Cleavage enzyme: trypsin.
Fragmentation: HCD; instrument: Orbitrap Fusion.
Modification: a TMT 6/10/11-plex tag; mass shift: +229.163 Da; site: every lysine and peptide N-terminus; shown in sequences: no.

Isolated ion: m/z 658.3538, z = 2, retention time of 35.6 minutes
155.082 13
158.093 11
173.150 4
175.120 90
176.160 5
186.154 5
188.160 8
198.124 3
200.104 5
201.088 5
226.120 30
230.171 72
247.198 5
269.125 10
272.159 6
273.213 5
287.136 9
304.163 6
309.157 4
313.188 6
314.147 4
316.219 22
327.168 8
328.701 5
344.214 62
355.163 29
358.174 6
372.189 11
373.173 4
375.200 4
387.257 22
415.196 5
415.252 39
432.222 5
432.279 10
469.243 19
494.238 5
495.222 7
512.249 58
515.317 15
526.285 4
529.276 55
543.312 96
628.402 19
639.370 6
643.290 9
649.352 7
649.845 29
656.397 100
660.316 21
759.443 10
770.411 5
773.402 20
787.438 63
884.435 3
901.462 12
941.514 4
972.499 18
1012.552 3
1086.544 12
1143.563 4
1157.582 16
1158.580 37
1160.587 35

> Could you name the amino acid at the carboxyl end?
Arginine, R.

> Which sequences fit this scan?
NAQLMPGAER 99%

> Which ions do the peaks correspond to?
b4 = 656.397, b3 = 543.312, y1 = 175.120, whole tag = 230.171, b5 = 787.438, b1 = 344.214, y5-NH3 = 512.249, y5 = 529.276, b2 = 415.252, int(PGA) = 226.120, p-NH3++ = 649.845, int(PGAE) = 355.163, a1 = 316.219, a2 = 387.257, y6 = 660.316, y7 = 773.402, a4 = 628.402, y9 = 972.499, a3 = 515.317, int(PG) = 155.082, y8 = 901.462, y1-NH3 = 158.093, a5 = 759.443, y6-NH3 = 643.290, y2-NH3 = 287.136, p-H2O++ = 649.352, int(AQL) = 313.188, b4-NH3 = 639.370, y3-NH3 = 358.174, y2 = 304.163, b5-NH3 = 770.411, int(AE) = 201.088, y4-NH3 = 415.196, int(AQ) = 200.104, y4 = 432.222, y3 = 375.200, b7 = 941.514, b3-NH3 = 526.285, y8-NH3 = 884.435, b8 = 1012.552